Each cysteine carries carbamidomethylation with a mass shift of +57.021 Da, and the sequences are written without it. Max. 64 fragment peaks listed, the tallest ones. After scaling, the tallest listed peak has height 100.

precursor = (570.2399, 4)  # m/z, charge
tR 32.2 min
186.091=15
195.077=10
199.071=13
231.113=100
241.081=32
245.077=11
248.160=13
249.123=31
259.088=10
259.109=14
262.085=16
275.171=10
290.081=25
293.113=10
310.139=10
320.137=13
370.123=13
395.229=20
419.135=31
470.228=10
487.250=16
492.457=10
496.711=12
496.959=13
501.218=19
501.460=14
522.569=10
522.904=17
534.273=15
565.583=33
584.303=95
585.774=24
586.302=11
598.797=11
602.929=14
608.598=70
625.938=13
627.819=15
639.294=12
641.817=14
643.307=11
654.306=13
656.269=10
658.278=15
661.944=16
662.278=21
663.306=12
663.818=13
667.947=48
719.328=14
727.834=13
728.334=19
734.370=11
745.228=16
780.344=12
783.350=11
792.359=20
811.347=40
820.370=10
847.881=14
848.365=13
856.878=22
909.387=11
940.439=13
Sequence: EFCEEEEEEKKGDEDFTK
Confidence: 0.99
Theoretical neutral mass: 2276.9267 Da | Precursor error: +1.7 ppm | Share of listed intensity explained: 32% | Bonds covered: 12 of 17 | Species: Homo sapiens | Residues the ladder does not order: E1-F2, C3-E4, G12-D13, E14-D15, T17-K18
Identified fragments:
ion	m/z
y2	248.160
a2	249.123
b2-H2O	259.109
y3	395.229
b3-H2O	419.135
y8++	470.228
y9++	534.273
y10++	598.797
y5	639.294
y11-H2O++	654.306
y11++	663.306
y16+++	667.947
y12-NH3++	719.328
y12++	727.834
y12++ 13C	728.334
y13-H2O++	783.350
y13++	792.359
y7	811.347
y14-H2O++	847.881
y14-NH3++	848.365
y14++	856.878

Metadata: Organism(s): Homo sapiens. Conditions of this sample: material: peripheral blood mononuclear cell nuclear extract; treatment: none (nuclear proteome); extract: nuclear extract, FASP digest; method: label-free, SAX fractionation; fraction: SAX pH 3. Peptide fragmentation: HCD.